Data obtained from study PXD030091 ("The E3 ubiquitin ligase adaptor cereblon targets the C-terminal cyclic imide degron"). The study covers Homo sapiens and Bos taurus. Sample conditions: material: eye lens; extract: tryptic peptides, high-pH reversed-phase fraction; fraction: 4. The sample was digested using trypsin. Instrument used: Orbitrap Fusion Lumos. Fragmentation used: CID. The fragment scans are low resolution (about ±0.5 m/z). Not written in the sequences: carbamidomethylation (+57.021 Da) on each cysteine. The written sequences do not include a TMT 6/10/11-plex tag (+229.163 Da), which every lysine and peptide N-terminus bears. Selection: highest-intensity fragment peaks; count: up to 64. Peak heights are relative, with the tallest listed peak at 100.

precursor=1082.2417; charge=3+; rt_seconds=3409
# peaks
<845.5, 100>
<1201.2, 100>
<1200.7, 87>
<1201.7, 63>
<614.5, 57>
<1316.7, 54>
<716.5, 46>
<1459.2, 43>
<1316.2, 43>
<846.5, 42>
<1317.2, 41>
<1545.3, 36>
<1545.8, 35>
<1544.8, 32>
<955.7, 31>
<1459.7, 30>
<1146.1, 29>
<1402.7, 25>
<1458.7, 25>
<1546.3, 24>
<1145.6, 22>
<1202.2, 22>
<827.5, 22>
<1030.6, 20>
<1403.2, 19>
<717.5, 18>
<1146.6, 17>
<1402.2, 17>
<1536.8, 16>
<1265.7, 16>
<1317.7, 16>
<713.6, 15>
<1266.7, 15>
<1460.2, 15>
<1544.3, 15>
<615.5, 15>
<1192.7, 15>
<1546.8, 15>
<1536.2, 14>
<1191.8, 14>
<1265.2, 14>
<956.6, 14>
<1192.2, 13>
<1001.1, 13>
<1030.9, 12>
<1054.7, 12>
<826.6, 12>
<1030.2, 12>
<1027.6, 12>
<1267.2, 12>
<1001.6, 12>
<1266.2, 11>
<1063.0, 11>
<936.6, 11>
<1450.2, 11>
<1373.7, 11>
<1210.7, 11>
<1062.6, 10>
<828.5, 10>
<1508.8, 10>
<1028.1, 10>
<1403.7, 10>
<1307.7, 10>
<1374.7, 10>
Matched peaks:
| m/z | ion |
|---|---|
| 614.5 | b4 |
| 615.5 | b4 M+1 |
| 713.6 | b5 |
| 716.5 | y6 |
| 717.5 | y6 M+1 |
| 826.6 | b6 |
| 827.5 | y7-H2O |
| 828.5 | y7-H2O M+1 |
| 845.5 | y7 |
| 846.5 | y7 M+1 |
| 936.6 | b13²⁺ |
| 955.7 | b7 |
| 956.6 | b7 M+1 |
| 1001.1 | b14²⁺ |
| 1027.6 | y15²⁺ |
| 1054.7 | b8 |
| 1145.6 | y17²⁺ |
| 1191.8 | b9 |
| 1200.7 | b17²⁺ |
| 1265.2 | b18²⁺ |
| 1316.2 | y20²⁺ |
| 1373.7 | y11 |
| 1374.7 | y11 M+1 |
| 1402.7 | y22²⁺ |
| 1459.2 | y23²⁺ |
| 1536.2 | b23²⁺ |
Proposed peptide: VLGDVIEVHGKHEERQDEHGFISR (very strong, 99%)
Modifications: only the fixed ones; Theoretical neutral mass: 3243.7155 Da; Precursor mass error: -3.8 ppm; Bond coverage: 13 of 23; Neutral mass: 3243.703 Da; Stretches of unproven order: G3-D4, G10-E13, R15-D17, H19-S23